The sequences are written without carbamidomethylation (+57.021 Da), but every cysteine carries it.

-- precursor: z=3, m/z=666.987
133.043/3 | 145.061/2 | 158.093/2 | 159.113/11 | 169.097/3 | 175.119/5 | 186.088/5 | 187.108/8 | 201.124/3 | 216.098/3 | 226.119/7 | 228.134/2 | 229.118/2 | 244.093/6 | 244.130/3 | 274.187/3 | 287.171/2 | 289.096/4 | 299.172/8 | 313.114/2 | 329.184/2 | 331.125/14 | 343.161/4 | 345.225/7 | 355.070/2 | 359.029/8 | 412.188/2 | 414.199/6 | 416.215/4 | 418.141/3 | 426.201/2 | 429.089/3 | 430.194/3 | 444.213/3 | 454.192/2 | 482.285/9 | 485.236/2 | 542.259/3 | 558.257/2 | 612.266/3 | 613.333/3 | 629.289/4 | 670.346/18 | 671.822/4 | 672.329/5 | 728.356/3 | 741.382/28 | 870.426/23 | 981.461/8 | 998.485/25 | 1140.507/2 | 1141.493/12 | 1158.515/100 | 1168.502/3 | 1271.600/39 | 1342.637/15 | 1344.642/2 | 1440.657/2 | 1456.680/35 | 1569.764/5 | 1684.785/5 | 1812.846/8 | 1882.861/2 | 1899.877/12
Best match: VSGADINAICQEAGMHAVR
Assignment confidence: 0.99
Other possibilities: none in contention
Elemental formula: C81H135N27O28S2
Intensity explained: 90%
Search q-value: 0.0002
Residues whose order the peaks leave open: G14-M15
Peak identities: 133.04: imm C(cam), 145.06: int SG, 158.09: y1-NH3, 159.11: a2, 169.10: b2-H2O, 175.12: y1, 186.09: int NA, 187.11: b2, 201.12: int DI-CO, 216.10: int SGA, 226.12: b3-H2O, 228.13: int IN, 229.12: int DI, 244.09: int GAD, 244.13: b3, 274.19: y2, 289.10: int CQ, 299.17: int INA, 331.13: int SGAD, 343.16: int DIN, 345.23: y3, 412.19: b5-H2O, 414.20: int ADIN, 418.14: int CQE, 430.19: b5, 482.29: y4, 670.35: y6, 671.82: y12²⁺, 672.33: y12²⁺ M+1, 728.36: b8, 741.38: y7, 870.43: y8, 981.46: y9-NH3, 998.49: y9, 1140.51: y10-H2O, 1141.49: y10-NH3, 1158.52: y10, 1271.60: y11, 1342.64: y12, 1456.68: y13, 1569.76: y14, 1684.79: y15, 1812.85: y17, 1882.86: y18-NH3, 1899.88: y18

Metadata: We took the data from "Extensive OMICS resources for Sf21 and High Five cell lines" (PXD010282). Species in the dataset: Spodoptera frugiperda and Trichoplusia ni. Recorded for this sample: strain: High Five; material: cells; extract: tryptic peptides, high pH reversed-phase prefractionated; method: MaxQuant Andromeda peak list, HCD FTMS. Enzyme: trypsin. Peaks come from MaxQuant's processed lists, in which most multiply charged fragments are given as 1+.